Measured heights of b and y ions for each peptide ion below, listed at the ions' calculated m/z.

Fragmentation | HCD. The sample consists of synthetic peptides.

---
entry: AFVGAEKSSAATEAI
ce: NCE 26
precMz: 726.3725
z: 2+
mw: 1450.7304
peak_list:
  219.113: 100  # b2
  203.139: 83  # y2
  625.307: 64  # b13++
  1134.564: 54  # y12
  1019.516: 49  # b11
  1249.606: 43  # b13
  318.181: 43  # b3
  1120.563: 40  # b12
  660.825: 37  # b14++
  560.785: 30  # b12++
  132.102: 28  # y1
  332.182: 23  # y3
  948.479: 22  # b10
  575.282: 22  # b6
  446.240: 22  # b5
  510.261: 21  # b11++
  375.203: 20  # b4
  1006.505: 17  # y10
  433.229: 17  # y4
  617.320: 17  # y13++
  877.463: 15  # y9
  1233.632: 14  # y13
  703.377: 14  # b7
  1077.542: 10  # y11

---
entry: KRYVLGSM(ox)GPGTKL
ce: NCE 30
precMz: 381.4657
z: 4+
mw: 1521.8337
peak_list:
  402.740: 100  # b7++
  418.266: 78  # y4
  258.163: 68  # y5++
  515.319: 62  # y5
  260.197: 49  # y2
  572.340: 35  # y6
  132.102: 16  # y1
  359.224: 12  # b6++
  361.245: 11  # y3
  504.768: 11  # b9++
  717.441: 11  # b6
  660.419: 9  # b5
  547.335: 7  # b4
  286.674: 7  # y6++
  476.258: 7  # b8++
  804.473: 6  # b7
  330.713: 5  # b5++
  274.171: 5  # b4++
  448.267: 3  # b3
  285.203: 2  # b2
  317.841: 2  # b8+++
  360.191: 1  # y7++
  863.429: 1  # y9
  224.637: 1  # b3++

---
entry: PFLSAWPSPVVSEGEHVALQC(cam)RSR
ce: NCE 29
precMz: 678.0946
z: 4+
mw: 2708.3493
peak_list:
  912.463: 100  # y16++
  814.402: 82  # y14++
  764.868: 75  # y13++
  608.644: 58  # y16+++
  702.361: 46  # b6
  1004.505: 42  # y18++
  245.128: 32  # b2
  656.831: 25  # y11++
  863.936: 24  # y15++
  955.979: 24  # y17++
  516.282: 19  # b5
  358.213: 16  # b3
  670.006: 15  # y18+++
  721.352: 14  # y12++
  886.446: 10  # b8
  445.245: 8  # b4
  732.032: 7  # y19+++
  543.271: 7  # y14+++
  563.799: 6  # y9++
  637.655: 5  # y17+++
  1082.567: 4  # b10
  510.248: 4  # y13+++
  175.119: 3  # y1
  628.320: 3  # y10++
  262.151: 3  # y2
  445.735: 2  # y7++
  495.269: 2  # y8++
  576.293: 2  # y15+++
  1097.545: 2  # y19++
  438.223: 2  # y11+++
  890.463: 2  # y7
  799.414: 1  # b7
  1126.590: 1  # y9
  871.439: 1  # y23+++
  481.237: 1  # y12+++
  819.425: 1  # y6
  418.252: 1  # y3
  983.499: 1  # b9

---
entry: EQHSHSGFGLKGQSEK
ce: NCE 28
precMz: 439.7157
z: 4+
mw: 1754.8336
peak_list:
  500.251: 100  # y14+++
  569.299: 98  # y11++
  548.267: 97  # y5
  454.565: 65  # y13+++
  525.783: 64  # y10++
  537.250: 44  # b15+++
  147.113: 39  # y1
  423.738: 39  # y8++
  497.272: 32  # y9++
  676.362: 19  # y6
  484.204: 16  # b9++
  310.133: 16  # b5++
  363.187: 15  # y3
  338.685: 15  # y6++
  681.344: 14  # y13++
  425.554: 13  # y12+++
  379.868: 12  # y11+++
  637.828: 11  # y12++
  276.155: 8  # y2
  258.108: 7  # b2
  353.649: 6  # b6++

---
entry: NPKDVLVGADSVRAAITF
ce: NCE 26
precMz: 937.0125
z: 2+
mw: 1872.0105
peak_list:
  1107.579: 100  # y11
  831.465: 79  # y16++
  803.949: 60  # b16++
  1206.648: 46  # y12
  766.446: 43  # b7
  854.473: 42  # b17++
  667.377: 33  # b6
  1319.732: 31  # y13
  554.293: 28  # b5
  879.991: 20  # y17++
  455.225: 19  # b4
  747.407: 18  # b15++
  1533.827: 15  # y15
  1050.558: 15  # y10
  678.393: 11  # y6
  979.521: 11  # y9
  864.494: 10  # y8
  1418.800: 10  # y14

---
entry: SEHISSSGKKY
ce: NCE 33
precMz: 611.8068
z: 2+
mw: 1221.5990
peak_list:
  354.141: 100  # b3
  756.389: 77  # y7
  503.769: 56  # y9++
  310.176: 46  # y2
  467.225: 43  # b4
  869.473: 42  # y8
  521.270: 36  # b10++
  913.437: 27  # b9
  669.357: 16  # y6
  554.257: 11  # b5
  182.081: 9  # y1
  785.342: 9  # b8
  1006.532: 8  # y9
  217.082: 6  # b2
  582.325: 5  # y5
  438.271: 4  # y3

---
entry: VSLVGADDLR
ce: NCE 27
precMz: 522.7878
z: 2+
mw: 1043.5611
peak_list:
  646.315: 100  # y6
  745.384: 40  # y7
  300.192: 28  # b3
  187.108: 15  # b2
  288.203: 15  # y2
  858.468: 12  # y8
  945.500: 10  # y9
  399.260: 9  # b4
  429.738: 9  # y8++
  589.294: 8  # y5
  373.196: 6  # y7++
  518.257: 5  # y4
  403.230: 3  # y3
  473.254: 2  # y9++
  175.119: 1  # y1
  456.282: 1  # b5
  527.319: 1  # b6
  757.373: 1  # b8
  642.346: 1  # b7
  323.661: 1  # y6++
  295.151: 1  # y5++

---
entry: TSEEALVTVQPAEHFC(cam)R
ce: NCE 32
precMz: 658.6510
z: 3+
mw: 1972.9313
peak_list:
  916.409: 100  # y7
  1044.468: 26  # y8
  458.708: 25  # y7++
  622.796: 21  # y10++
  672.330: 15  # y11++
  189.087: 12  # b2
  1244.584: 12  # y10
  619.277: 11  # y4
  764.390: 10  # y13++
  1143.536: 9  # y9
  572.272: 9  # y9++
  631.293: 8  # b6
  518.209: 8  # b5
  728.872: 7  # y12++
  447.172: 6  # b4
  819.357: 6  # y6
  482.218: 5  # y3
  893.433: 5  # y15++
  175.119: 5  # y1
  318.130: 4  # b3
  748.320: 4  # y5
  828.912: 3  # y14++
  730.362: 2  # b7
  522.738: 2  # y8++
  1343.652: 2  # y11
  831.409: 2  # b8
  335.150: 2  # y2

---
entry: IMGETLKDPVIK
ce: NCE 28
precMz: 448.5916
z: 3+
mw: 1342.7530
peak_list:
  615.842: 100  # y11++
  550.322: 70  # y10++
  456.318: 43  # y4
  260.197: 14  # y2
  147.113: 13  # y1
  699.440: 8  # y6
  1084.571: 6  # b10
  571.345: 5  # y5
  913.572: 5  # y8
  245.132: 5  # b2
  812.524: 5  # y7
  645.328: 4  # b6
  521.811: 3  # y9++
  532.244: 2  # b5
  1099.636: 2  # y10
  888.450: 1  # b8
  350.224: 1  # y6++
  359.265: 1  # y3
  1042.614: 1  # y9
  444.728: 1  # b8++
  493.255: 1  # b9++
  431.196: 1  # b4
  302.153: 1  # b3